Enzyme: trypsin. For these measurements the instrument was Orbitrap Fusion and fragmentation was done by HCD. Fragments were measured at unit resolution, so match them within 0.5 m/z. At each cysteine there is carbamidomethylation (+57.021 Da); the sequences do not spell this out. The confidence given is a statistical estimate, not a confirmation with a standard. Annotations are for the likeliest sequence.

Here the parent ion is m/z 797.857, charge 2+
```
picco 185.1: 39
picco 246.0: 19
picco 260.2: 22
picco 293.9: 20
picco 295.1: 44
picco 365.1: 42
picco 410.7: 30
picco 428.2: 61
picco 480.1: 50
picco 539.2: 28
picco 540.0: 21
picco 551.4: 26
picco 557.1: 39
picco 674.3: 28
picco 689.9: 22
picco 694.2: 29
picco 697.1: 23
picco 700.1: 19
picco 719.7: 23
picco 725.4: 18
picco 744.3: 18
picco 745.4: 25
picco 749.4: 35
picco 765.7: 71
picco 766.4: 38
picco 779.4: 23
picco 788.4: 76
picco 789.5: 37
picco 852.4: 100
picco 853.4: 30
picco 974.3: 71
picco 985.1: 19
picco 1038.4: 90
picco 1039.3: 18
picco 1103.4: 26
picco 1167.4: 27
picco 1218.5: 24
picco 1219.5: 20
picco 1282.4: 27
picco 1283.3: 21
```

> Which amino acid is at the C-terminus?
It is lysine (K).

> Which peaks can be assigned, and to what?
{"y2+ +M(+15.99)K": 293.9, "y3+ +A": 365.1, "y4+ +D": 480.1, "y6+ +TL": 694.2, "y8+ +GT": 852.4, "y9+ +W": 1038.4, "y10+ +E": 1167.4, "y11+ +D": 1282.4, "y13++ +SQ": 749.4, "b2+ +PS": 185.1, "b4+ +QD": 428.2, "b5+ +E": 557.1, "b3-H2O+": 295.1, "b5-H2O+": 539.2, "b6-H2O+": 725.4, "p-H2O++": 788.4, "y8+ M+1": 853.4, "y9+ M+1": 1039.3, "y11+ M+1": 1283.3}

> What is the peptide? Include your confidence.
PSQDEWGTTLDAM(+15.99)K
Confidence: 99%
Close rivals: none

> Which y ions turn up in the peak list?
y2, y3, y4, y6, y8, y9, y10, y11 and y13.

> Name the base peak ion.
m/z 852.4 is labelled y8+, which refers to the last 8 residues (GTTLDAMK), charge 1+.